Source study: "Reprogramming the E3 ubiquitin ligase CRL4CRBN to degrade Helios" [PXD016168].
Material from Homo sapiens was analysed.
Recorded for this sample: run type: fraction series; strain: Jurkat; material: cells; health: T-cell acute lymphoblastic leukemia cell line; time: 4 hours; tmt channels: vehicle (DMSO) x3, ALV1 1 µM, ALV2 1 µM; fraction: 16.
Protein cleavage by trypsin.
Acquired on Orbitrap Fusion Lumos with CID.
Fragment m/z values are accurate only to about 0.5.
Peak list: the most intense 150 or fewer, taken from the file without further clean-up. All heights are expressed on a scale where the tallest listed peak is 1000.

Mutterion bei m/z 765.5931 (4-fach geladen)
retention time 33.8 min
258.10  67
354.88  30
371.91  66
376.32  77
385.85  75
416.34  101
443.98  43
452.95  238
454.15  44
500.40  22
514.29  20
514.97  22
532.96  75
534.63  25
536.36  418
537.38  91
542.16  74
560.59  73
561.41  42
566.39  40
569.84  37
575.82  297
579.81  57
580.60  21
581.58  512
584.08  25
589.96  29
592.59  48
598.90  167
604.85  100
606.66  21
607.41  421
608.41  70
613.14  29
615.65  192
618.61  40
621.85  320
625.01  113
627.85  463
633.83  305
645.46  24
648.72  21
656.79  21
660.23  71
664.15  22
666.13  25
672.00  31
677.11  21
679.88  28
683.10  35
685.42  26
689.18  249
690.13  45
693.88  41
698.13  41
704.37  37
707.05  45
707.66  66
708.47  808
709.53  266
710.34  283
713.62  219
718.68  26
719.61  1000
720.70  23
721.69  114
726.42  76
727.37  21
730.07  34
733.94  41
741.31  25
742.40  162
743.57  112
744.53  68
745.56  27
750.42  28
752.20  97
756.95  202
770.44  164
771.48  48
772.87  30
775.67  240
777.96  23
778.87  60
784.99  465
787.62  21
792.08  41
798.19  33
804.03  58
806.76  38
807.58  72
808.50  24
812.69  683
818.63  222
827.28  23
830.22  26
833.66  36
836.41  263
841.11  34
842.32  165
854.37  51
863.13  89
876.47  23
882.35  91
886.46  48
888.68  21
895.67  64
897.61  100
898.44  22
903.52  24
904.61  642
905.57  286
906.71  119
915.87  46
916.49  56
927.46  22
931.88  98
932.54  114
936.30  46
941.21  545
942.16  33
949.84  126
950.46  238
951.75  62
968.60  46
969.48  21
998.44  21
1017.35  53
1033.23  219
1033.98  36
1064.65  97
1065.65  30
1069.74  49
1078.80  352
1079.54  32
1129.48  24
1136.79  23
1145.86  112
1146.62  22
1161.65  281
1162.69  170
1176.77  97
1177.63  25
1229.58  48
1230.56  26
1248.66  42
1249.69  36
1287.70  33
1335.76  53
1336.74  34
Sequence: (+229.16)-ADC(+57.02)GHPC(+57.02)MAPC(+57.02)HTSSPC(+57.02)PVTAC(+57.02)K(+229.16) (confidence 0.99)
PTMs: a TMT 6/10/11-plex tag on the N-terminus, carbamidomethylation on C3, carbamidomethylation on C7, carbamidomethylation on C11, carbamidomethylation on C17, carbamidomethylation on C22 and a TMT 6/10/11-plex tag on K23 | Formula: C118[13C]8H201N35[15N]2O39S6 | Calculated monoisotopic mass: 3058.3416 Da | Precursor error: +0.6 ppm | Bond coverage: 14 of 22 | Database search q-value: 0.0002 | From protein: Transcriptional repressor NF-X1 (NFX1, Q12986) | Residues: 861-883 | Protein's organism: Homo sapiens | Order taken from the database: A1-D2, C3-H5, P6-A9, P10-H12
Ion assignments:
  376.32 y1
  416.34 b2
  452.95 y6²⁺
  536.36 y2
  537.38 y2 M+1
  575.82 b13³⁺
  581.58 y8²⁺
  604.85 b14³⁺
  607.41 y3
  608.41 y3 M+1
  625.01 y9²⁺
  633.83 b15³⁺
  708.47 y4
  709.53 y4 M+1
  742.40 a5
  770.44 b5
  771.48 b5 M+1
  784.99 b19³⁺
  807.58 y5
  808.50 y5 M+1
  812.69 b12²⁺
  818.63 b20³⁺
  842.32 b21³⁺
  863.13 b13²⁺
  882.35 y21³⁺
  897.61 b14-H2O²⁺
  904.61 y6
  905.57 y6 M+1
  941.21 b15-H2O²⁺
  949.84 b15²⁺
  1064.65 y7
  1065.65 y7 M+1
  1078.80 b17²⁺
  1145.86 y18²⁺
  1161.65 y8
  1162.69 y8 M+1
  1176.77 b19²⁺
  1229.58 b9
  1230.56 b9 M+1
  1248.66 y9
  1249.69 y9 M+1
  1335.76 y10
  1336.74 y10 M+1